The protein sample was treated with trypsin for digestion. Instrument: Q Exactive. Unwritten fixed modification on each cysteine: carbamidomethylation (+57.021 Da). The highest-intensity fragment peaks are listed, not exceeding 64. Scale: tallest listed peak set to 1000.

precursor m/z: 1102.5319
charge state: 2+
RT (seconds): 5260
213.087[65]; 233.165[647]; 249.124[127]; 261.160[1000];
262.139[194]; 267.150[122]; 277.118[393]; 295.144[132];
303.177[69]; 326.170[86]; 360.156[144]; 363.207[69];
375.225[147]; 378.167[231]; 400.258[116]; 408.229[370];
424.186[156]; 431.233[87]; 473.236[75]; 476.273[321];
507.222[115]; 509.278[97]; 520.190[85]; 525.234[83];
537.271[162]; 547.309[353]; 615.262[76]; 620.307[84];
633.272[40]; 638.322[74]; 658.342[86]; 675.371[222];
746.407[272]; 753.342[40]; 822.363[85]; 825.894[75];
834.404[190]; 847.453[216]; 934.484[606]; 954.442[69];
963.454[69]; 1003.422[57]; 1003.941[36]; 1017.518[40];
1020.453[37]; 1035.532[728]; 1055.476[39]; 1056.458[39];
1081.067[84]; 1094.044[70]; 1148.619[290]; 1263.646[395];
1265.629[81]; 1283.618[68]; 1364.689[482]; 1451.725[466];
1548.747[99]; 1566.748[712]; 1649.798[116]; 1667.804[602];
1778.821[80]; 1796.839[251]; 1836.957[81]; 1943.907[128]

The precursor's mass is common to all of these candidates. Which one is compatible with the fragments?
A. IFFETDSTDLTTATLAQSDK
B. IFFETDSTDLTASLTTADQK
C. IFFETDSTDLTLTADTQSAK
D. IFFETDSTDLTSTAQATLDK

Option D. Matched b and y fragment ions: 18 for A, 17 for B, 17 for C and 24 for D.

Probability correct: 0.99
Annotated peaks: 262.139 = y2; 375.225 = y3; 476.273 = y4; 547.309 = y5; 675.371 = y6; 746.407 = y7; 847.453 = y8; 934.484 = y9; 1035.532 = y10; 1148.619 = y11; 1263.646 = y12; 1364.689 = y13; 1451.725 = y14; 1566.748 = y15; 1667.804 = y16; 834.404 = y16(2+); 1796.839 = y17; 1943.907 = y18; 261.160 = b2; 408.229 = b3; 537.271 = b4; 638.322 = b5; 753.342 = b6; 1056.458 = b9; 658.342 = y6-NH3; 1017.518 = y10-H2O; 1548.747 = y15-H2O; 1649.798 = y16-H2O; 825.894 = y16-NH3(2+); 1778.821 = y17-H2O; 963.454 = y18-H2O(2+); 620.307 = b5-H2O; 822.363 = b7-H2O; 233.165 = a2; 509.278 = a4; 249.124 = int FE-CO; 267.150 = int FF-CO; 277.118 = int FE; 295.144 = int FF; 360.156 = int FET-H2O; 378.167 = int FET; 424.186 = int FFE; 525.234 = int FFET